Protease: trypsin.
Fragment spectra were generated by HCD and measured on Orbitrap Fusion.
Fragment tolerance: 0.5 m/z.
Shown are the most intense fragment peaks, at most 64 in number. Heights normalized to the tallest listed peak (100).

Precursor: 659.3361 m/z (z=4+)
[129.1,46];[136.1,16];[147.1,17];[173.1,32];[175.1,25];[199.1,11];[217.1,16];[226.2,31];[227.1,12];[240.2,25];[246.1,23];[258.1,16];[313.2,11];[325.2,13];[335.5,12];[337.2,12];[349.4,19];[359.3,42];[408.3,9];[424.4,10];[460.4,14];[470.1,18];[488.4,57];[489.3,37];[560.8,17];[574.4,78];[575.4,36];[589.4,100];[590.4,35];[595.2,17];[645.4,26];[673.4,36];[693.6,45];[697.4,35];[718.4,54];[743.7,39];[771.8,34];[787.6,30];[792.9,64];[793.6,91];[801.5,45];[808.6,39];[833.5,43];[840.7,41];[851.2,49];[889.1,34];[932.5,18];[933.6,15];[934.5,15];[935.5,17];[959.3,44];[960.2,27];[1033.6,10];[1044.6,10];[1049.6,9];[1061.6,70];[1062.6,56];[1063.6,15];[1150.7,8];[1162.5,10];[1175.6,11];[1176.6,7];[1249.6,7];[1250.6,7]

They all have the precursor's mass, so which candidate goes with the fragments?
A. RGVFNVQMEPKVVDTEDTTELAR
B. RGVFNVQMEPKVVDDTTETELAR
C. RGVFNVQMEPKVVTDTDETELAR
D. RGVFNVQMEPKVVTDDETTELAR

RGVFNVQMEPKVVTDTDETELAR, candidate C. How many b and y ions does each candidate match? 20 for A, 20 for B, 24 for C and 22 for D.

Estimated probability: 99%
Peak identities: a1 (129.1), y1 (175.1), y2 (246.1), b3 (313.2), b6++ (337.2), y3 (359.3), b4 (460.4), y4 (488.4), b5 (574.4), b5 M+1 (575.4), y5 (589.4), y5 M+1 (590.4), a6 (645.4), b6 (673.4), b12++ (693.6), y6 (718.4), y14++ (787.6), b14++ (793.6), b7 (801.5), y7 (833.5), b15++ (851.2), b8 (932.5), y8 (934.5), b17++ (959.3), b9-NH3 (1044.6), y9 (1049.6), b9 (1061.6), b9 M+1 (1062.6), y10 (1150.7), y11 (1249.6), y11 M+1 (1250.6)